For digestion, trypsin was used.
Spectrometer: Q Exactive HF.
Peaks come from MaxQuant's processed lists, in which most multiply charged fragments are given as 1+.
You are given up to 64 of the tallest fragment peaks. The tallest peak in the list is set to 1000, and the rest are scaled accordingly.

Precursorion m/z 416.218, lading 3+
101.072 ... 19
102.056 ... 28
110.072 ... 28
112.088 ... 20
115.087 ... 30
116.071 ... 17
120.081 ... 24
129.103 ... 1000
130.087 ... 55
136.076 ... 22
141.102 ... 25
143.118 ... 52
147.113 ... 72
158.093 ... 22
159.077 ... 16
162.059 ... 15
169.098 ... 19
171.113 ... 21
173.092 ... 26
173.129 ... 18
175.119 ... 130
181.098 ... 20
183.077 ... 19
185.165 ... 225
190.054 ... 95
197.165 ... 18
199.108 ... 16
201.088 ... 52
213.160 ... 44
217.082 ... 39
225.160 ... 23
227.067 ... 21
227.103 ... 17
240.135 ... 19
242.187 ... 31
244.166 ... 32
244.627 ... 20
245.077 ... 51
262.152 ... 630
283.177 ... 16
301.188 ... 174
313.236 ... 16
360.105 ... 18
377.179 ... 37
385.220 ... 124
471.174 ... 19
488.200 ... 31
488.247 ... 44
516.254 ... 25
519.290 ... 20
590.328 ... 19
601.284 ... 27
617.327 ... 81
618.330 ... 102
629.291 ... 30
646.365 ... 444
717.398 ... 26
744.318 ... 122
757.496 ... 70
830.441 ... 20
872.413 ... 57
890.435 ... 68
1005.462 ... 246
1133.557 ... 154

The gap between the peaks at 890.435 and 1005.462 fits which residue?
The residue mass of aspartate (D) is 115.027, which matches the gap of 115.027.

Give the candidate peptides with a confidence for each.
LKDEDLRDSR (99%)

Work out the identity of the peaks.
175.119 is y1+ | 262.152 is y2+ | 377.179 is y3+ | 646.365 is y5+ | 890.435 is y7+ | 1005.462 is y8+ | 1133.557 is y9+ | 242.187 is b2+ | 601.284 is b5+ | 158.093 is y1-NH3+ | 516.254 is y4-NH3+ | 225.160 is b2-NH3+ | 360.105 is internal DED | 385.220 is internal DLR | 488.200 is internal KDED | 102.056 is immonium E | 112.088 is immonium R-NH3

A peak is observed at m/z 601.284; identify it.
Peak m/z 601.284 -> b5+: the first 5 residues (LKDED), charge 1+.

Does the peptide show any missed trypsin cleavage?
The count is 2, after K2 and R7.